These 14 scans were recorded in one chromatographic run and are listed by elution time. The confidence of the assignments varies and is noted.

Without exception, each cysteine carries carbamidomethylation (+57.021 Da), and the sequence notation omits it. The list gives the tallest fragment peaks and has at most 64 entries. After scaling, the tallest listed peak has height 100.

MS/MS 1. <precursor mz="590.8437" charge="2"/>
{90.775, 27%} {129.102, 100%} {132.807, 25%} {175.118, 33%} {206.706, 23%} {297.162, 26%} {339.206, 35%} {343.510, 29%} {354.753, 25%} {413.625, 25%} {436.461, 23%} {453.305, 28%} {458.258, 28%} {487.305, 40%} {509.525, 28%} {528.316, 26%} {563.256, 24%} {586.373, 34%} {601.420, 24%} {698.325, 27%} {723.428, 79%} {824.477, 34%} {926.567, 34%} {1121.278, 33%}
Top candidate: LDKTHVQALR
Probability correct: 99%
Alternatives: none in contention
Precursor mass error: +0.4 ppm
Fragment matches:
mz,ion
175.118,y1
339.206,b3-H2O
458.258,b4
487.305,y4
586.373,y5
723.428,y6
824.477,y7

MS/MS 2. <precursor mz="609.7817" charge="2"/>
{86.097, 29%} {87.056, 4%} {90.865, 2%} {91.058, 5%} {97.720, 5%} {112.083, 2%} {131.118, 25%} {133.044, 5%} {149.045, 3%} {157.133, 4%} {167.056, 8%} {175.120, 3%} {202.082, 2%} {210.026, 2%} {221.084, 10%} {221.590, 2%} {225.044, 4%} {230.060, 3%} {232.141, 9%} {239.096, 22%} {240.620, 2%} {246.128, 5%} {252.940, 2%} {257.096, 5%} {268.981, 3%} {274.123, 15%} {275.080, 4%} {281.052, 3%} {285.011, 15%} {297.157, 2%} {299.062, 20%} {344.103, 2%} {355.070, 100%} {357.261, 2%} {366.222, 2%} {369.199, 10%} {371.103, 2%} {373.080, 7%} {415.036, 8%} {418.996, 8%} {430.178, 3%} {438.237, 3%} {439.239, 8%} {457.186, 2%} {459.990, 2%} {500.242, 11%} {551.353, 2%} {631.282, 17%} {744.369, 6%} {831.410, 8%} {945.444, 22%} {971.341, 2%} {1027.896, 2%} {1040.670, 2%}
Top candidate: LCNSLMMHGR
Probability correct: 99%
Alternatives: none in contention
Precursor mass error: +1.7 ppm
Fragment matches:
mz,ion
86.097,immonium L/I
87.056,immonium N
133.044,immonium C(cam)
175.120,y1
232.141,y2
246.128,a2
274.123,b2
369.199,y3
457.186,b4-H2O
500.242,y4
631.282,y5
744.369,y6
945.444,y8

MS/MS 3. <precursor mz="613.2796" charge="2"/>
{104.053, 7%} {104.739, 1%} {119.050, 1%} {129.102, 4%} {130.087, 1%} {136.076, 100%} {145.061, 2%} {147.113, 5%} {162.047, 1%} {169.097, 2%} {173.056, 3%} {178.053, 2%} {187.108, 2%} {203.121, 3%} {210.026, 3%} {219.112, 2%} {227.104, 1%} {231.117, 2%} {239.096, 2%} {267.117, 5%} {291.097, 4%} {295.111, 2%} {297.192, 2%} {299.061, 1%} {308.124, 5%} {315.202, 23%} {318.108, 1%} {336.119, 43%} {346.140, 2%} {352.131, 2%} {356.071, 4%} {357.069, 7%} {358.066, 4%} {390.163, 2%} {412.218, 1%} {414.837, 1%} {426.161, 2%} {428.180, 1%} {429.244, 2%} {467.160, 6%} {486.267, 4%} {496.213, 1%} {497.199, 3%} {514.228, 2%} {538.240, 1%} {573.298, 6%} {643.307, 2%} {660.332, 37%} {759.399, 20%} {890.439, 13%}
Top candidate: DGYMVSSGNPAK
Probability correct: 99%
Alternatives: none in contention
Precursor mass error: +0.1 ppm
Fragment matches:
mz,ion
104.053,immonium M
129.102,y1-H2O
130.087,y1-NH3
136.076,immonium Y
145.061,a2
147.113,y1
169.097,internal PA
173.056,b2
187.108,internal VS
203.121,internal MV-CO
231.117,internal MV
267.117,internal YM-CO
295.111,internal YM
297.192,y3-H2O
308.124,a3
315.202,y3
318.108,b3-H2O
336.119,b3
352.131,internal GYM
412.218,y4-NH3
429.244,y4
467.160,b4
486.267,y5
573.298,y6
643.307,y7-NH3
660.332,y7
759.399,y8
890.439,y9

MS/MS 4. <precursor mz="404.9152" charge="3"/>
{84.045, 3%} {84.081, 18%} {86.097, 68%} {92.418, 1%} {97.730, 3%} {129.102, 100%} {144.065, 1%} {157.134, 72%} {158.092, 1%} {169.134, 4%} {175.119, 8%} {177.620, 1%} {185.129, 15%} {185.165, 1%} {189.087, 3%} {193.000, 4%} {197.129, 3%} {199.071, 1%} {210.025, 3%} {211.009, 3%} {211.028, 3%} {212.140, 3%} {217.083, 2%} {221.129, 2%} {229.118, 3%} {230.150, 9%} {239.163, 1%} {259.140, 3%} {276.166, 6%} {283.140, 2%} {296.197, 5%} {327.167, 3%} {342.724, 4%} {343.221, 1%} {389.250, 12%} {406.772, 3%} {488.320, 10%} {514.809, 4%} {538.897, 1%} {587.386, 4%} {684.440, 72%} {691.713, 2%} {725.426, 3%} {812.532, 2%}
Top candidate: ALDTKPVVITR
Probability correct: 99%
Alternatives: none in contention
Precursor mass error: -0.0 ppm
Fragment matches:
mz,ion
84.081,immonium K-NH3
86.097,immonium L/I
157.134,a2
158.092,y1-NH3
169.134,internal PV-CO
175.119,y1
185.129,b2
189.087,internal DT-CO
197.129,internal PV
199.071,internal DT-H2O
212.140,internal TK-H2O
217.083,internal DT
229.118,internal LD
230.150,internal TK
259.140,y2-NH3
276.166,y2
296.197,internal PVV
342.724,y6++
389.250,y3
406.772,y7++
488.320,y4
514.809,y9++
587.386,y5
684.440,y6
725.426,b7
812.532,y7

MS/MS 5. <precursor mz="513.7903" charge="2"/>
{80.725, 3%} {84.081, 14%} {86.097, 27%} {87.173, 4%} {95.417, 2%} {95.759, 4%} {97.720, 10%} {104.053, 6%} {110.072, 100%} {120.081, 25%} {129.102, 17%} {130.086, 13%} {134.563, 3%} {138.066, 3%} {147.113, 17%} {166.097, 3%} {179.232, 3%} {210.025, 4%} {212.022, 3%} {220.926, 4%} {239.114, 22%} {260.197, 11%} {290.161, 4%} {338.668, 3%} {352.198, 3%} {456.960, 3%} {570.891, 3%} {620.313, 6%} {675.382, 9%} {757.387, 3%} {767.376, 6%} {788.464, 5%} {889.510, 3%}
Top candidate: HTLPNGFLK
Probability correct: 99%
Alternatives: none in contention
Precursor mass error: +0.2 ppm
Fragment matches:
mz,ion
84.081,immonium K-NH3
86.097,immonium L/I
110.072,immonium H
120.081,immonium F
129.102,y1-H2O
130.086,y1-NH3
147.113,y1
239.114,b2
260.197,y2
352.198,b3
620.313,b6
675.382,y6
767.376,b7
788.464,y7
889.510,y8

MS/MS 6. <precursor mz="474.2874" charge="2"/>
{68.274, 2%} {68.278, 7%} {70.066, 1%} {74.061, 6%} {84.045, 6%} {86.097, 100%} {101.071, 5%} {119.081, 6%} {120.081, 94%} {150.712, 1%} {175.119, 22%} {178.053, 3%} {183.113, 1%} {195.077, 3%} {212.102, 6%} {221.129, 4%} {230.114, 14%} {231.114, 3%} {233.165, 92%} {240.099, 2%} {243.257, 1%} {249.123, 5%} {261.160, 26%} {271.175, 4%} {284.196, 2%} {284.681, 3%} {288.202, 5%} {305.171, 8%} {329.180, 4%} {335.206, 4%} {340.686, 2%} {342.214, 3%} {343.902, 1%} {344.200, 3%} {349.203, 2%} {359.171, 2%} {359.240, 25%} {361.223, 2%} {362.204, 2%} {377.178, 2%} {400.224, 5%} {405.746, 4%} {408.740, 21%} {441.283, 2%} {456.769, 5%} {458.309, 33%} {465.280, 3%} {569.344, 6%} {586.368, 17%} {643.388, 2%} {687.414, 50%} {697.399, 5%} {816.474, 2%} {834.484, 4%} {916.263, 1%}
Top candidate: LFTQVALR
Probability correct: 99%
Alternatives: none in contention
Precursor mass error: +0.3 ppm
Fragment matches:
mz,ion
74.061,immonium T
84.045,immonium Q-NH3
86.097,immonium L/I
101.071,immonium Q
120.081,immonium F
175.119,y1
212.102,internal TQ-H2O
221.129,internal FT-CO
230.114,internal TQ
231.114,internal FT-H2O
233.165,a2
249.123,internal FT
261.160,b2
271.175,y2-NH3
284.196,internal VAL
288.202,y2
329.180,internal TQV
335.206,y6-H2O++
342.214,y3-NH3
344.200,b3-H2O
359.240,y3
362.204,b3
408.740,y7-H2O++
441.283,y4-NH3
458.309,y4
465.280,precursor-H2O++
569.344,y5-NH3
586.368,y5
687.414,y6
816.474,y7-H2O
834.484,y7

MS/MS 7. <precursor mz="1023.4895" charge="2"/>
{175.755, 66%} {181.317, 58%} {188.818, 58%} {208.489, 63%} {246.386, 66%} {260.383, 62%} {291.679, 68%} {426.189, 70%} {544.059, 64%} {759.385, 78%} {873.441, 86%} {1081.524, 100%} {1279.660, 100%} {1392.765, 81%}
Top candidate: CSGDYAIVVAHNPDTGITR
Probability correct: 90%
Alternatives: none in contention
Precursor mass error: +0.4 ppm
Fragment matches:
mz,ion
759.385,y7
873.441,y8
1081.524,y10
1279.660,y12
1392.765,y13

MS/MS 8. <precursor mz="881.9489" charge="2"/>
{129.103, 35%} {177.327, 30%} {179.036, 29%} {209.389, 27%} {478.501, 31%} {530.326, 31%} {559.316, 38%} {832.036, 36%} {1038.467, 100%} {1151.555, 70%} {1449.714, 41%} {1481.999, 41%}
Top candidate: KANGQIIACNEIFER
Probability correct: 60%
Alternatives: none in contention
Fragment matches:
mz,ion
1038.467,y8
1151.555,y9
1449.714,y12

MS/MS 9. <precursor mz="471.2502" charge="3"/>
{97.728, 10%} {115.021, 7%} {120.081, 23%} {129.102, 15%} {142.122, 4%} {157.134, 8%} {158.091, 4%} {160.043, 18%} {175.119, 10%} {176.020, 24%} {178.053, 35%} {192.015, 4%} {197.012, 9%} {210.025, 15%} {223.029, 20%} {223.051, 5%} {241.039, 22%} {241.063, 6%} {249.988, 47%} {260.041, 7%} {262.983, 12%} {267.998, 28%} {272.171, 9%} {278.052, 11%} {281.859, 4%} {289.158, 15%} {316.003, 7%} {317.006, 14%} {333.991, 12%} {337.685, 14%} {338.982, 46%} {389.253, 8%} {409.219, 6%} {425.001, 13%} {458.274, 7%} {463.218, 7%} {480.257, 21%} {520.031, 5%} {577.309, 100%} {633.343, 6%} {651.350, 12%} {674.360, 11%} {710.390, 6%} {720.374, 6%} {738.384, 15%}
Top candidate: KFLFDSPPAAYR
Probability correct: 99%
Alternatives: none in contention
Precursor mass error: -0.6 ppm
Fragment matches:
mz,ion
120.081,immonium F
158.091,y1-NH3
175.119,y1
289.158,y5++
337.685,y6++
389.253,b3
409.219,y3
463.218,internal LFDS
480.257,y4
577.309,y5
633.343,b5-H2O
651.350,b5
674.360,y6
710.390,a6
720.374,b6-H2O
738.384,b6

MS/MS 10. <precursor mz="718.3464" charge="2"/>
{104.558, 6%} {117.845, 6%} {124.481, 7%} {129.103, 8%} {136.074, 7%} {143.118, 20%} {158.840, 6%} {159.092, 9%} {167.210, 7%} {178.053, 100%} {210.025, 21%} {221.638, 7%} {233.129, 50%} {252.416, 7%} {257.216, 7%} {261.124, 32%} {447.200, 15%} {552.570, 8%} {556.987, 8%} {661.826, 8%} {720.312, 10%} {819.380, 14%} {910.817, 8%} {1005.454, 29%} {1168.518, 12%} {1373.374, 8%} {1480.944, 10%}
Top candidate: AVPYWVDDESVR
Probability correct: 90%
Alternatives: none in contention
Precursor mass error: +0.2 ppm
Fragment matches:
mz,ion
136.074,immonium Y
143.118,a2
159.092,immonium W
447.200,internal PYW
720.312,y6
819.380,y7
1005.454,y8
1168.518,y9

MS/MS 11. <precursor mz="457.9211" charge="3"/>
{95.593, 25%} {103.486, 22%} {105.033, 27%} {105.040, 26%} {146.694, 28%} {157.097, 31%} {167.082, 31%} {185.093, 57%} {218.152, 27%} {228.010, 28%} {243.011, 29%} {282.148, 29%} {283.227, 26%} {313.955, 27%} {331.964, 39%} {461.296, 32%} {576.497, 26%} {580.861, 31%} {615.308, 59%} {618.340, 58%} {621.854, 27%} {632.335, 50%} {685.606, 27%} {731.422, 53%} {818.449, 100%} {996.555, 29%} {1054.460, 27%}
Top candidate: EAVVDLIQQSAAK
Probability correct: 90%
Alternatives: none in contention
Precursor mass error: +0.7 ppm
Fragment matches:
mz,ion
218.152,y2
282.148,b3-H2O
615.308,y6-NH3
621.854,y12++
632.335,y6
996.555,b9

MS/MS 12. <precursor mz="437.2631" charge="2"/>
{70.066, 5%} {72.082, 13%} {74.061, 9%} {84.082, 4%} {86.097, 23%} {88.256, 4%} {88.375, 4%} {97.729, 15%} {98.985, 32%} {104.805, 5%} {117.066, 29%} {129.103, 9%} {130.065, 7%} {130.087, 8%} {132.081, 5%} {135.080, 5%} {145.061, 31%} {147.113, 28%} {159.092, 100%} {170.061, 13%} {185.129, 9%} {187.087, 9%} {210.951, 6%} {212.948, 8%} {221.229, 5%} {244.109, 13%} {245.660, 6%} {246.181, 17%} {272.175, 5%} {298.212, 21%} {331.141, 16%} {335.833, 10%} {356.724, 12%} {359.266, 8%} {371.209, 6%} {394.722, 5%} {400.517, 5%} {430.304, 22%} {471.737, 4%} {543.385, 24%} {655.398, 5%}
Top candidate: SGWLALVK
Probability correct: 99%
Alternatives: none in contention
Precursor mass error: -0.4 ppm
Fragment matches:
mz,ion
72.082,immonium V
84.082,immonium K-NH3
86.097,immonium L/I
117.066,a2
129.103,y1-H2O
130.087,y1-NH3
145.061,b2
147.113,y1
159.092,immonium W
185.129,internal LA
244.109,internal GW
246.181,y2
298.212,internal LAL
331.141,b3
356.724,y6-NH3++
359.266,y3
371.209,internal WLA
430.304,y4
543.385,y5

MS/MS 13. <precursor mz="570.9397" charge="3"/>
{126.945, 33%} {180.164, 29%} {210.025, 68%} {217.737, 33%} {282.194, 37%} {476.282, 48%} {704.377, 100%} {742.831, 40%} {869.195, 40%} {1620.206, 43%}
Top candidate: MVCAMEATLPMTVTR
Probability correct: 60%
Alternatives: none in contention
Fragment matches:
mz,ion
476.282,y4
704.377,y6

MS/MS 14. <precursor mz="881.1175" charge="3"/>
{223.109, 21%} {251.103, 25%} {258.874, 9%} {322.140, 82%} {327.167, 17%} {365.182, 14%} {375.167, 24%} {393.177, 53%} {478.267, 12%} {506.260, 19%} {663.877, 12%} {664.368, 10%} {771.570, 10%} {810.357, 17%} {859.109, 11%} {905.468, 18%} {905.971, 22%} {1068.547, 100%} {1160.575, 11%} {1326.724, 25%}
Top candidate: SYAALPTGAPSPSDAPVNLAFGPERR
Probability correct: 60%
Alternatives: none in contention
Fragment matches:
mz,ion
223.109,a2
251.103,b2
322.140,b3
327.167,internal PTGA
365.182,a4
375.167,b4-H2O
393.177,b4
478.267,a5
506.260,b5
905.468,y17++
905.971,y17++ iso1
1068.547,y21++
1326.724,y12

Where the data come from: Sample organism: Chlamydomonas reinhardtii. Protein digestion was performed with trypsin. The instrument used was Q Exactive.